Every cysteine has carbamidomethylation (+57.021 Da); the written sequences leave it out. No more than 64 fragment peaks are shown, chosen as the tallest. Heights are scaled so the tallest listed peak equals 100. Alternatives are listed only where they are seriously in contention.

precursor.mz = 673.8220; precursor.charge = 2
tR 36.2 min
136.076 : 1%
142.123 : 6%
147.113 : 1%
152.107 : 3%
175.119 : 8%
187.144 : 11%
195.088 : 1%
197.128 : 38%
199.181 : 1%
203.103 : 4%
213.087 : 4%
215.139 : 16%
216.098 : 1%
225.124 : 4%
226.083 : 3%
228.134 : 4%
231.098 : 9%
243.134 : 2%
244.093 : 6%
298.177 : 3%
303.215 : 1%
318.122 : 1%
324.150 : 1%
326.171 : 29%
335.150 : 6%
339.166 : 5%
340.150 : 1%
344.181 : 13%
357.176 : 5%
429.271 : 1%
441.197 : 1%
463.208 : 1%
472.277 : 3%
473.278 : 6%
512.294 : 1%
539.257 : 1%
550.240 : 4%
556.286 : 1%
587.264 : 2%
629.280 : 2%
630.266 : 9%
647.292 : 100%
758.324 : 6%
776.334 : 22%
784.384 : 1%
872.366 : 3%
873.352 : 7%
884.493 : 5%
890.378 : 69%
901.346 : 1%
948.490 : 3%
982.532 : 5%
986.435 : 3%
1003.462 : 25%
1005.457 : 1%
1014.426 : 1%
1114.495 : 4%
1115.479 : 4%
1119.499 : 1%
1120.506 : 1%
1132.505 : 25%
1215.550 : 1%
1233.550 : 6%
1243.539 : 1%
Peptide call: LTEINEPSQCR
Confidence in the match: 0.99
Close rivals: -
Modified residues: only the fixed ones
Matched intensity: 89%
Bonds covered: 10 of 10
Neutral mass: 1345.629 Da
Order taken from the database: none
Annotation: 175.119 is y1 | 335.150 is y2 | 463.208 is y3 | 550.240 is y4 | 647.292 is y5 | 324.150 is y5(2+) | 776.334 is y6 | 890.378 is y7 | 1003.462 is y8 | 1132.505 is y9 | 1233.550 is y10 | 215.139 is b2 | 344.181 is b3 | 318.122 is y2-NH3 | 629.280 is y5-H2O | 630.266 is y5-NH3 | 758.324 is y6-H2O | 872.366 is y7-H2O | 873.352 is y7-NH3 | 986.435 is y8-NH3 | 1114.495 is y9-H2O | 1115.479 is y9-NH3 | 1215.550 is y10-H2O | 197.128 is b2-H2O | 326.171 is b3-H2O | 187.144 is a2 | 203.103 is TE-CO internal | 213.087 is TE-H2O internal | 216.098 is SQ internal | 225.124 is EI-H2O internal | 226.083 is NE-H2O internal | 228.134 is IN internal | 231.098 is TE internal | 243.134 is EI internal | 244.093 is NE internal | 339.166 is EIN-H2O internal | 357.176 is EIN internal

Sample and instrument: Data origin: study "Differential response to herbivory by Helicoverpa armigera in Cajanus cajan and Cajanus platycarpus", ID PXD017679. Organism: Cajanus cajan. Experimental condition: material: leaf. The digest was prepared with trypsin. Acquired on Q Exactive HF.